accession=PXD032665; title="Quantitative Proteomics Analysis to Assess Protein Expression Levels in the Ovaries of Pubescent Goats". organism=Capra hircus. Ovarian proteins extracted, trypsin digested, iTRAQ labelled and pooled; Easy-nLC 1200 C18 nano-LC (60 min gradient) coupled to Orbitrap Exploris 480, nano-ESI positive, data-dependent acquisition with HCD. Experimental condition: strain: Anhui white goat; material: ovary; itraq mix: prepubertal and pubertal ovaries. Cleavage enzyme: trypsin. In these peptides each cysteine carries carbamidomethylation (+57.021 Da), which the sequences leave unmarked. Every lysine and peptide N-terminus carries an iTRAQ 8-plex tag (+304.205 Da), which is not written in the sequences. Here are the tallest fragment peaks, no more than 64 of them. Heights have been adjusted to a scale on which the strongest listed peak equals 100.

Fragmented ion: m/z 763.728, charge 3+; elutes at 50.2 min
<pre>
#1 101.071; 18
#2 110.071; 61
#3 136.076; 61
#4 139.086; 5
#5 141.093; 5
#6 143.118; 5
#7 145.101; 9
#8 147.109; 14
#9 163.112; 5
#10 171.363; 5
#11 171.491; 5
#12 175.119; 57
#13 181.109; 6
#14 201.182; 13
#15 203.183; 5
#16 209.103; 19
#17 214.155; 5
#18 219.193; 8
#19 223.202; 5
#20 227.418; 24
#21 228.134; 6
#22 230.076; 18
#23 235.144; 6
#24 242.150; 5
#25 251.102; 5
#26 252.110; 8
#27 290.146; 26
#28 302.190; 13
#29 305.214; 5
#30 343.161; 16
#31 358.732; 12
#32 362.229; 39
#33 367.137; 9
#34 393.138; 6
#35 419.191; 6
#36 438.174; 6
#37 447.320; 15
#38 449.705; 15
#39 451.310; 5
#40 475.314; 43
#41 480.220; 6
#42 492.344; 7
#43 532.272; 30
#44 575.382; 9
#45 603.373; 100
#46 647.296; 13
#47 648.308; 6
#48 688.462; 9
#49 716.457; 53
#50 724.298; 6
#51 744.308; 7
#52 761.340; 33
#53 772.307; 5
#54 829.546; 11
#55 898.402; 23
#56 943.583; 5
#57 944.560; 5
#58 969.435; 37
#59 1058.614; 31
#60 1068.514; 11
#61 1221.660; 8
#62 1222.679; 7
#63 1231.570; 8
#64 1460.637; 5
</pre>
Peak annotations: 603.373 [b_3] | 136.076 [immonium Y] | 110.071 [immonium H] | 175.119 [y_1] | 716.457 [b_4] | 475.314 [b_2] | 362.229 [b_1] | 969.435 [y_8] | 761.340 [y_6] | 1058.614 [b_7] | 532.272 [y_4] | 290.146 [y_2] | 898.402 [y_7] | 209.103 [int. AH] | 101.071 [immonium Q] | 230.076 [int. ND] | 343.161 [int. LND] | 447.320 [a_2] | 449.705 [y_7^2+] | 647.296 [y_5] | 1068.514 [y_9] | 829.546 [b_5] | 367.137 [int. HND] | 575.382 [a_3] | 688.462 [a_4] | 252.110 [int. HN] | 1231.570 [y_10] | 1221.660 [b_8] | 744.308 [y_6-NH3] | 393.138 [int. NDY] | 438.174 [int. AHND] | 181.109 [int. AH-CO] | 419.191 [y_3] | 480.220 [int. HNDI] | 228.134 [int. LN] | 943.583 [b_6] | 242.150 [int. IQ] | 305.214 [tag ion] | 1460.637 [y_12] | 214.155 [int. IQ-CO]
Candidate sequences:
* GIQLLNDYVAHNDIEDR - secure, 99%
Molecular formula: C92[13C]7H157N28[15N]O33
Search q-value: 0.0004
Order not shown by the fragments: none